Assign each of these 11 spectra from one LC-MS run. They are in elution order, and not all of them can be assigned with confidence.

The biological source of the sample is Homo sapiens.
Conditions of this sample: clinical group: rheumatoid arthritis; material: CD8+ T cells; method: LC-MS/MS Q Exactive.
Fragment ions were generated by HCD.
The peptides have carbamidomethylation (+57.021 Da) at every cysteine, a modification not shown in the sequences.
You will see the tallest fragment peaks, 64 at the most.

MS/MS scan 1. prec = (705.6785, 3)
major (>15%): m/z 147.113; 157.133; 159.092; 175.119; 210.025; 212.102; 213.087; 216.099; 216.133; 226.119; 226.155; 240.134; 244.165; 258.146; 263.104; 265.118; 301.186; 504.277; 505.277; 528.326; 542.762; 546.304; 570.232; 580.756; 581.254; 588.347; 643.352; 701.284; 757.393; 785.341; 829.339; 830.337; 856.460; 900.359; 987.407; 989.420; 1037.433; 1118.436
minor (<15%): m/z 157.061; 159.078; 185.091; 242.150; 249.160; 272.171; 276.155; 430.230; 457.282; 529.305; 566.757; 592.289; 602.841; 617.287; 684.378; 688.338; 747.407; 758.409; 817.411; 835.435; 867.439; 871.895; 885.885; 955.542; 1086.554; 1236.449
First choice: SDMKHWPFMVVNDAGRPK, almost certain, 99%
Formula: C94H143N27O25S2
Source protein: Heat shock cognate 71 kDa protein (HSPA8, P11142)
Ion assignments:
147.11 → y1+
159.09 → immonium W
226.16 → y2-H2O+
244.17 → y2+
457.28 → y4+
528.33 → y5+
580.76 → b9++
581.25 → b5-H2O+
643.35 → y6+
757.39 → y7+
785.34 → b6+
856.46 → y8+
955.54 → y9+
1086.55 → y10+

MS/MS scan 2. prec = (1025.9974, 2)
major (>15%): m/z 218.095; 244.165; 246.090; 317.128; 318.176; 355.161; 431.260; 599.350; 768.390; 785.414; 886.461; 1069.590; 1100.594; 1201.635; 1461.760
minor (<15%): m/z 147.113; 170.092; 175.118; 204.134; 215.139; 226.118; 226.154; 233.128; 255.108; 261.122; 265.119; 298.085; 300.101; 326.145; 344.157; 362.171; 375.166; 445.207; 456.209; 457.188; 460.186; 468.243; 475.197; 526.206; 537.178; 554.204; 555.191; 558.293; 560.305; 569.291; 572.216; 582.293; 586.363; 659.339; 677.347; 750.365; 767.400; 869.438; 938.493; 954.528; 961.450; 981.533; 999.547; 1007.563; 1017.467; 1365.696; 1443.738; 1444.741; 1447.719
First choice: NMAGTNPYTTITPQEINGK selected as M+1, highly likely, 90%
Formula: C87H140N24O31S
Source protein: Alpha-actinin-1 (ACTN1, P12814)
Ion assignments:
147.11 → y1+
204.13 → y2+
215.14 → internal TI
218.10 → a2+
226.12 → internal PQ
233.13 → internal PY-CO
246.09 → b2+
261.12 → internal PY
265.12 → internal YT
300.10 → b3-NH3+
317.13 → b3+
318.18 → y3+
344.16 → internal AGTN
355.16 → internal PQE
362.17 → internal PYT
375.17 → internal NPY
431.26 → y4+
456.21 → internal TPQE
457.19 → b5-H2O+
468.24 → internal PQEI
475.20 → b5+
560.31 → y5+
572.22 → b6-NH3+
677.35 → internal PYTTIT
767.40 → y7-H2O+
768.39 → y7-NH3+
785.41 → y7+
869.44 → y8-NH3+
886.46 → y8+
981.53 → y9-H2O+
999.55 → y9+
1100.59 → y10+
1201.64 → y11+
1443.74 → y13-H2O+
1444.74 → y13-NH3+
1461.76 → y13+

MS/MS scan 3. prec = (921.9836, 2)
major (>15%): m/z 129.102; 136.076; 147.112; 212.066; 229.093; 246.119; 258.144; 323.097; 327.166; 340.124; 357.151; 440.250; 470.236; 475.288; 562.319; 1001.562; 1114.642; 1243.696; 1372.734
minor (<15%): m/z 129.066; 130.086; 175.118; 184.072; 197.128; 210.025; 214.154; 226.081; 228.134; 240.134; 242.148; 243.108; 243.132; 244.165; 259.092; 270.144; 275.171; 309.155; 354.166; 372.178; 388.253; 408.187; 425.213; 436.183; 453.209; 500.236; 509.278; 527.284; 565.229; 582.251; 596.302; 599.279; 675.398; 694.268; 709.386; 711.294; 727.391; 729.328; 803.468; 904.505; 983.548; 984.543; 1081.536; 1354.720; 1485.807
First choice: NNQIEELPTQISSLQK selected as M+1, highly likely, 90%
Formula: C78H132N22O29
Source protein: Ras suppressor protein 1 (RSU1, Q15404)
Ion assignments:
129.10 → y1-H2O+
130.09 → y1-NH3+
147.11 → y1+
212.07 → b2-NH3+
214.15 → internal QI-CO
229.09 → b2+
242.15 → internal QI
243.11 → internal NQ
243.13 → internal IE
258.14 → y2-NH3+
259.09 → internal EE
275.17 → y2+
309.16 → internal PTQ-H2O
327.17 → internal PTQ
340.12 → b3-NH3+
354.17 → internal IEE-H2O
357.15 → b3+
372.18 → internal IEE
388.25 → y3+
440.25 → internal LPTQ
453.21 → b4-NH3+
470.24 → b4+
475.29 → y4+
500.24 → internal QIEE
527.28 → internal PTQIS
562.32 → y5+
582.25 → b5-NH3+
599.28 → b5+
675.40 → y6+
711.29 → b6-NH3+
803.47 → y7+
904.51 → y8+
983.55 → y9-H2O+
984.54 → y9-NH3+
1001.56 → y9+
1114.64 → y10+
1243.70 → y11+
1354.72 → y12-H2O+
1372.73 → y12+
1485.81 → y13+

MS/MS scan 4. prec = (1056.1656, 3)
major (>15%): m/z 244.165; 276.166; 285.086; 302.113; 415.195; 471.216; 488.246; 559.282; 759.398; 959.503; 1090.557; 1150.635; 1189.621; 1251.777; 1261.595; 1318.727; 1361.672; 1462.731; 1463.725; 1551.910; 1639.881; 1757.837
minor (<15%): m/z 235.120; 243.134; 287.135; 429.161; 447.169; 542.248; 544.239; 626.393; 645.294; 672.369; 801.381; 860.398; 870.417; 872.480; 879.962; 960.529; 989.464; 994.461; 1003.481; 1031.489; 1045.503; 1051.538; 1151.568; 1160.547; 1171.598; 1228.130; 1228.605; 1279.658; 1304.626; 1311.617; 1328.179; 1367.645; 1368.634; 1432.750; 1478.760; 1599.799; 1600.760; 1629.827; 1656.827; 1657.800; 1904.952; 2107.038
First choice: WDIETGQQTTTFTGHTGDVMSLSLAPDTR selected as M+1, highly likely, 90%
Formula: C135H209N37O49S
Source protein: Guanine nucleotide-binding protein G(I)/G(S)/G(T) subunit beta-1 (GNB1, P62873)
Ion assignments:
243.13 → internal IE
276.17 → y2+
287.14 → internal TGQ
302.11 → b2+
415.20 → b3+
471.22 → y4-NH3+
488.25 → y4+
542.25 → y5-NH3+
544.24 → b4+
559.28 → y5+
645.29 → b5+
672.37 → y6+
759.40 → y7+
870.42 → y17-H2O++
872.48 → y8+
959.50 → y9+
1003.48 → y19++
1045.50 → y20-NH3++
1090.56 → y10+
1171.60 → y11-H2O+
1189.62 → y11+
1304.63 → y12+
1311.62 → y25++
1361.67 → y13+
1367.65 → y26-NH3++
1462.73 → y14+
1463.73 → y14+ 13C
1599.80 → y15+
1656.83 → y16+
1757.84 → y17+
1904.95 → y18+
2107.04 → y20+

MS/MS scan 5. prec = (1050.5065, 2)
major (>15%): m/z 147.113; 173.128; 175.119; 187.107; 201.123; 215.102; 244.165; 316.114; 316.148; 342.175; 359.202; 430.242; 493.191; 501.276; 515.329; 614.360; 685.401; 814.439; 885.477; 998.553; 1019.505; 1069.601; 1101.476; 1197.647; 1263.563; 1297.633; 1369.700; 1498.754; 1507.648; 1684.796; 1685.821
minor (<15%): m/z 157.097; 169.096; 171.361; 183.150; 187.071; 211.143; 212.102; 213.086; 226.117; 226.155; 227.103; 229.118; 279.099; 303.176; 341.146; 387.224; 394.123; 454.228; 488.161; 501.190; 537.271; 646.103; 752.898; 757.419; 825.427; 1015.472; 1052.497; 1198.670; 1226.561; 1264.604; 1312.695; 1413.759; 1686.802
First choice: SLDVGEEGDQAIAEALAAPSR selected as M+1, highly likely, 90%
Formula: C87H143N25O35
Source protein: Glutathione synthetase (GSS, P48637)
Ion assignments:
157.10 → internal VG
169.10 → internal AP
173.13 → a2+
175.12 → y1+
187.07 → internal GE
187.11 → internal DV-CO
201.12 → b2+
215.10 → internal DV
229.12 → internal LD
316.11 → internal GEE
316.15 → b3+
342.18 → y3-NH3+
359.20 → y3+
430.24 → y4+
454.23 → b5-H2O+
501.28 → y5+
614.36 → y6+
685.40 → y7+
814.44 → y8+
885.48 → y9+
998.55 → y10+
1069.60 → y11+
1101.48 → b11+
1197.65 → y12+
1312.70 → y13+
1369.70 → y14+
1498.75 → y15+
1684.80 → y17+

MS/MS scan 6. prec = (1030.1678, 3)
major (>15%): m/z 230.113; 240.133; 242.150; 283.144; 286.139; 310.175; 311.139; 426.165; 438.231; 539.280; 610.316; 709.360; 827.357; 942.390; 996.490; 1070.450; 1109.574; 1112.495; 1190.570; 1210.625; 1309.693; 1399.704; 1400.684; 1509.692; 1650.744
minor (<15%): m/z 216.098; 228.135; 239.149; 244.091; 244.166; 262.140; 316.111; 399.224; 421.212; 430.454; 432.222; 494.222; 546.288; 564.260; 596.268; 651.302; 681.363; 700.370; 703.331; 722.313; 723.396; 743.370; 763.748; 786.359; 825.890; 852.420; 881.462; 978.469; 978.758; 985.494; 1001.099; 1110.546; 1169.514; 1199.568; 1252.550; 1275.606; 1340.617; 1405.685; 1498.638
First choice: YFDLGLPNRDQTDDQVTIDSALATQKY selected as M+1, less likely, 30%; or YFDLGLPNRDQTDDQ[Deamidated]VTIDSALATQKY, less likely, 30%; or YFDLGLPN[Deamidated]RDQTDDQVTIDSALATQKY, less likely, 15%; or YFDLGLPNRDQ[Deamidated]TDDQVTIDSALATQKY, less likely, 10%
Source protein: Isocitrate dehydrogenase [NADP], mitochondrial (IDH2, P48735)
Ion assignments (first sequence):
216.10 → internal DQ-CO
228.14 → internal QV
230.11 → internal QT
244.09 → internal DQ
283.14 → a2+
286.14 → internal DLG
310.18 → y2+
311.14 → b2+
399.22 → internal DLGL
421.21 → y3-NH3+
426.17 → b3+
438.23 → y3+
539.28 → y4+
546.29 → y10-H2O++
596.27 → b5+
610.32 → y5+
651.30 → b11-H2O++
709.36 → b6+
723.40 → y6+
825.89 → y15-NH3++
881.46 → y8+
978.47 → y9-H2O+
996.49 → y9+
1109.57 → y10+
1210.63 → y11+
1309.69 → y12+
1650.74 → b14+

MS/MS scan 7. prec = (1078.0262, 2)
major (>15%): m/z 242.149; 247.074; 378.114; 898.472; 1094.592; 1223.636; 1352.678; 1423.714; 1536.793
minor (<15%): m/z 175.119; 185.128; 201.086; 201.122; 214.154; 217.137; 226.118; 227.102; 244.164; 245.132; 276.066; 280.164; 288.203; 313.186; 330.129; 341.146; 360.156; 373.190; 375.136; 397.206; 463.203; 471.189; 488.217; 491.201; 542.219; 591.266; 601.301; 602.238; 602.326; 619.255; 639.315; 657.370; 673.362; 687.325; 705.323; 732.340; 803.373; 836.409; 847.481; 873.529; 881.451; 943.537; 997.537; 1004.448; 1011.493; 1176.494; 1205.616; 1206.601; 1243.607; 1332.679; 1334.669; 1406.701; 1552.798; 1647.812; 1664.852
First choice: MDMLQLAEEPVPQAGQELR, almost certain, 99%
Formula: C91H151N25O31S2
Source protein: Nicotinate phosphoribosyltransferase (NAPRT, Q6XQN6)
Ion assignments:
175.12 → y1+
185.13 → internal LA
201.09 → internal AE
214.15 → internal LQ-CO
217.14 → internal ML-CO
226.12 → internal PQ
227.10 → internal EP
242.15 → internal LQ
245.13 → internal ML
247.07 → b2+
288.20 → y2+
313.19 → internal QLA
330.13 → internal AEE
360.16 → internal DML
373.19 → internal MLQ
378.11 → b3+
463.20 → a4+
488.22 → internal DMLQ
491.20 → b4+
591.27 → a5+
602.33 → y5+
619.26 → b5+
673.36 → y6+
732.34 → b6+
803.37 → b7+
881.45 → y8-NH3+
898.47 → y8+
997.54 → y9+
1094.59 → y10+
1205.62 → y11-H2O+
1206.60 → y11-NH3+
1223.64 → y11+
1334.67 → y12-H2O+
1352.68 → y12+
1406.70 → y13-NH3+
1423.71 → y13+
1536.79 → y14+
1664.85 → y15+

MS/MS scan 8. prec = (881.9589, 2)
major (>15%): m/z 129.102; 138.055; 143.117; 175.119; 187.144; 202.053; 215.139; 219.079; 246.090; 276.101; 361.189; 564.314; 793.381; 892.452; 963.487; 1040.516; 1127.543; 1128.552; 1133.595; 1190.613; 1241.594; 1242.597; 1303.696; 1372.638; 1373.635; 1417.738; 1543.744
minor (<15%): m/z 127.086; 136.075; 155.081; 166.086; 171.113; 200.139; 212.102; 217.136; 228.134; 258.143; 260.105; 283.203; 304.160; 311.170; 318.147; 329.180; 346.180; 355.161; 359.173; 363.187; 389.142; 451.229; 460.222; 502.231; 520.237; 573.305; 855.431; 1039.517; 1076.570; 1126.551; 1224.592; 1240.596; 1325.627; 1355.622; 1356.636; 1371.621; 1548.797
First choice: TLMNLGGLAVARDDGLF, almost certain, 99%
Formula: C77H127N21O24S
Source protein: Transgelin-2 (TAGLN2, P37802)
Ion assignments:
166.09 → y1+
187.14 → a2+
215.14 → b2+
228.13 → internal LGG
346.18 → b3+
359.17 → internal LMN
460.22 → b4+
573.31 → b5+
793.38 → y7+
892.45 → y8+
963.49 → y9+
1076.57 → y10+
1133.60 → y11+
1190.61 → y12+
1303.70 → y13+
1417.74 → y14+

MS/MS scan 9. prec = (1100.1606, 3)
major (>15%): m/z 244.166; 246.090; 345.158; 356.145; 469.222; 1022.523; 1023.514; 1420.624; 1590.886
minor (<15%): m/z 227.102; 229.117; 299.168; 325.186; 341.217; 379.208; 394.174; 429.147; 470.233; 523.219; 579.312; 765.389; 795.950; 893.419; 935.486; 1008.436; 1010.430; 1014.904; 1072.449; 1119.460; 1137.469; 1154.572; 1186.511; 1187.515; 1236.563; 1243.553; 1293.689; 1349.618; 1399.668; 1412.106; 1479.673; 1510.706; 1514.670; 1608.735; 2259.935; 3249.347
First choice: NMVLPEELLDDEEYEEIVEDVRDECSK selected as M+1, highly likely, 90%
Formula: C138H217N33O56S2
Source protein: Splicing factor U2AF 65 kDa subunit (U2AF2, P26368)
Ion assignments:
227.10 → internal PE
229.12 → internal LD
246.09 → b2+
345.16 → b3+
356.15 → internal PEE
394.17 → y3+
523.22 → y4+
893.42 → y7+
1008.44 → y8+
1022.52 → b9-NH3+
1072.45 → y17++
1119.46 → y9-H2O+
1137.47 → y9+
1154.57 → b10+
1186.51 → y19++
1236.56 → y10+
1349.62 → y11+
1412.11 → y23-NH3++
1420.62 → y23++

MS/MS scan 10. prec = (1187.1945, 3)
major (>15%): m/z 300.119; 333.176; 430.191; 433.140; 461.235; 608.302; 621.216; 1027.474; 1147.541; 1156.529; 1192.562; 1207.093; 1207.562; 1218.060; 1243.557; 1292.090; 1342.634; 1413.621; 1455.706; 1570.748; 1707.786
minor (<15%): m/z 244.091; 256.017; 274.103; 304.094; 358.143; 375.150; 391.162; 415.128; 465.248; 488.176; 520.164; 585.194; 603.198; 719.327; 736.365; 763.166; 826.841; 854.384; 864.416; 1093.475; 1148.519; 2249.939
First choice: TSEGMDINEFGEAENNIHDLVSEYQQFQDAK selected as M+1, about even, 50%; or TSEGMDIN[Deamidated]EFGEAENNIHDLVSEYQQFQDAK, less likely, 25%; or TSEGMDINEFGEAEN[Deamidated]NIHDLVSEYQQFQDAK, less likely, 10%; or TSEGMDINEFGEAENN[Deamidated]IHDLVSEYQQFQDAK, less likely, 5%
Source protein: Tubulin beta-1 chain (TUBB1, Q9H4B7)
Ion assignments (first sequence):
244.09 → internal NE
274.10 → internal SEG
300.12 → b3-H2O+
304.09 → internal GMD
333.18 → y3+
375.15 → b4+
391.16 → internal NEF
433.14 → internal EGMD
461.24 → y4+
488.18 → b5-H2O+
603.20 → b6-H2O+
608.30 → y5+
621.22 → b6+
719.33 → y6-NH3+
736.37 → y6+
864.42 → y7+
1027.47 → y8+
1156.53 → y9+
1218.06 → y21++
1243.56 → y10+
1342.63 → y11+
1455.71 → y12+
1570.75 → y13+
1707.79 → y14+

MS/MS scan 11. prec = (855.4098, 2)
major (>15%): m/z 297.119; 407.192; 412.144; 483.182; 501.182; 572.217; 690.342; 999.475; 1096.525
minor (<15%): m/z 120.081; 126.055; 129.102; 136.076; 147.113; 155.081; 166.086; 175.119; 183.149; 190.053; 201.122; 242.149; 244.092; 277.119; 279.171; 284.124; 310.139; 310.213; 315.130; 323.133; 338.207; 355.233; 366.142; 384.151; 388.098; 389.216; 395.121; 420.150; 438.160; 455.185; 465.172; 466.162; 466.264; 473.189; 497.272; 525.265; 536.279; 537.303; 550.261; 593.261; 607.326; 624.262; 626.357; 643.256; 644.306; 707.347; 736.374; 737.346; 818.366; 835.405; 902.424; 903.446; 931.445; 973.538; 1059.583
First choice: Q[Deamidated]GQDAIPPPDPGEQIF, highly likely, 90%
Formula: C76H112N18O27
Source protein: Microtubule-associated protein RP/EB family member 2 (MAPRE2, Q15555)
Ion assignments:
120.08 → immonium F
155.08 → internal PG
166.09 → y1+
242.15 → internal QI
244.09 → internal QD
279.17 → y2+
284.12 → internal PGE
297.12 → b3-H2O+
310.14 → internal PPD
315.13 → b3+
389.22 → y3-H2O+
407.19 → internal PPPD
412.14 → b4-H2O+
483.18 → b5-H2O+
525.27 → internal PGEQI
536.28 → y4+
593.26 → internal PPDPGE
624.26 → internal PDPGEQ
690.34 → y6+
902.42 → y8+
999.48 → y9+
1096.53 → y10+